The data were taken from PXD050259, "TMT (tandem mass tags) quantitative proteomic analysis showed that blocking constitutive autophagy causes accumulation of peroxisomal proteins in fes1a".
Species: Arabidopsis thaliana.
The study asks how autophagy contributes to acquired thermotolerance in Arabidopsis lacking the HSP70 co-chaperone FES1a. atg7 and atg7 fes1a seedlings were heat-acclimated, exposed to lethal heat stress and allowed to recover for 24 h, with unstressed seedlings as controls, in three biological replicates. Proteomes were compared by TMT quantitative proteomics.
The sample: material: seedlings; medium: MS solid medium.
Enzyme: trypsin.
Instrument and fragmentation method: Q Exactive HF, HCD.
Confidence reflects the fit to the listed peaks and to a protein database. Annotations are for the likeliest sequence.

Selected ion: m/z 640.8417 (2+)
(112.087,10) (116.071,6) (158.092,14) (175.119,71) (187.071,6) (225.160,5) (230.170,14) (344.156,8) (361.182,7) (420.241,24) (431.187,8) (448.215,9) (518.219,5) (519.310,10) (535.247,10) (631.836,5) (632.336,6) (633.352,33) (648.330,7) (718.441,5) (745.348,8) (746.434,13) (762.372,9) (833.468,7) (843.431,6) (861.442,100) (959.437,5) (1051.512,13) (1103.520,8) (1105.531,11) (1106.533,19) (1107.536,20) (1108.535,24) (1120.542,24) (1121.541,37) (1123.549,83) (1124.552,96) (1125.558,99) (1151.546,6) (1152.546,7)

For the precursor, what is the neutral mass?
It comes to 1279.669 Da, via (m/z − 1.00728) × 2.

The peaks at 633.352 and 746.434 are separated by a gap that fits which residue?
The interval measures 113.082 and matches leucine or isoleucine (L/I), residue mass 113.084.

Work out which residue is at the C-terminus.
Arginine, symbol R.

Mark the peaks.
175.119: y1 +R; 361.182: y3 +GE; 448.215: y4 +S; 535.247: y5 +S; 648.330: y6 +L; 762.372: y7 +N; 861.442: y8 +V; 420.241: b1 +(tmtpro)-D; 519.310: b2 +V; 633.352: b3 +N; 746.434: b4 +L; 833.468: b5 +S; 158.092: y1-NH3; 344.156: y3-NH3; 431.187: y4-NH3; 518.219: y5-NH3; 745.348: y7-NH3; 843.431: y8-H2O; 718.441: a4; 631.836: p-H2O^2; 187.071: int. GE; 112.087: Imm-R-NH3; 632.336: p-H2O^2+i

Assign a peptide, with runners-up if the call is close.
{"(tmtpro)-DVNLSSGER": "very strong"}

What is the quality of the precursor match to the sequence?
The calculated m/z is 640.8419, so the error is -0.3 ppm.

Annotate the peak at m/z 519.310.
That peak, m/z 519.310, is b2: the first 2 residues (DV), charge 1+.

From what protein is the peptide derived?
Lectin-like protein At3g16530 (At3g16530, Q9LK72), residues 194 to 202 (shared; other genes: 5).

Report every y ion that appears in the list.
y1, y3, y4, y5, y6, y7 and y8.